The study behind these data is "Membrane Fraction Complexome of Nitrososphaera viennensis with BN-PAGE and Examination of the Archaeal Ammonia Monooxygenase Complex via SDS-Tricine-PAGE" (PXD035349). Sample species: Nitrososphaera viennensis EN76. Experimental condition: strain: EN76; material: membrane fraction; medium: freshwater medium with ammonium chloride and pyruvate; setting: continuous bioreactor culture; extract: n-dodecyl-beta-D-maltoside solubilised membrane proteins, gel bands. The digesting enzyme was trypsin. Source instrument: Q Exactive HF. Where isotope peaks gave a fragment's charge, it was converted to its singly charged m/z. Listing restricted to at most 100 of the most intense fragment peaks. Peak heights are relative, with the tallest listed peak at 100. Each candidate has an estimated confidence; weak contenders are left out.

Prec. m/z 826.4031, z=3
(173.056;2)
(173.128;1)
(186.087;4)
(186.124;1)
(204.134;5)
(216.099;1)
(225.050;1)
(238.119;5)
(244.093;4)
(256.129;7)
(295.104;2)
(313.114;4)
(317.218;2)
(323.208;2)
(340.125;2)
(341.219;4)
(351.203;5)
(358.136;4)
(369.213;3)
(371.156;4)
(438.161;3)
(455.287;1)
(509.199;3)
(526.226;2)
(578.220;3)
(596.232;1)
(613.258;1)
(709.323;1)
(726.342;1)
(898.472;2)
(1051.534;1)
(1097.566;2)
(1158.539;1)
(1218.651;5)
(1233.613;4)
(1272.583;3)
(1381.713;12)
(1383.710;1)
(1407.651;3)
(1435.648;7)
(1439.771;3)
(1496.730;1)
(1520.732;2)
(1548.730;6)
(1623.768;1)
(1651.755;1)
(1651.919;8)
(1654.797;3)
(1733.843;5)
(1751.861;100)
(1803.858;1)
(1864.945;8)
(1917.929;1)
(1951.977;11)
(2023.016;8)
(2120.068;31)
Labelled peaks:
ion	m/z
b2	173.056
int(AN)	186.087
y2-H2O	186.124
y2	204.134
a3	216.099
int(PAS-H2O)	238.119
b3	244.093
int(PAS)	256.129
y3	317.218
b4-H2O	340.125
b4	358.136
int(PASI)	369.213
int(PGTD)	371.156
b5-NH3	438.161
b6-NH3	509.199
b6	526.226
b7-NH3	596.232
b7	613.258
b8-NH3	709.323
b8	726.342
y19-H2O²⁺	1051.534
y10	1218.651
y11	1381.713
y12	1496.730
y14	1654.797
y15-H2O	1733.843
y15	1751.861
y16	1864.945
y17	1951.977
y18	2023.016
y19	2120.068
Sequences that fit:
1) GDANPASIPGTDYPIREENYIGK (confident)
Mods: none
Theoretical neutral mass: 2476.1870 Da
Precursor error: +0.2 ppm
Cleavages seen: 13 of 22
From protein: Putative signal peptidase I (NVIE_017480, A0A060HR70)
Position in protein: 106-128
Species: Nitrososphaera viennensis
Order taken from the database: G1-D2, G10-T11, P14-Y20, G22-K23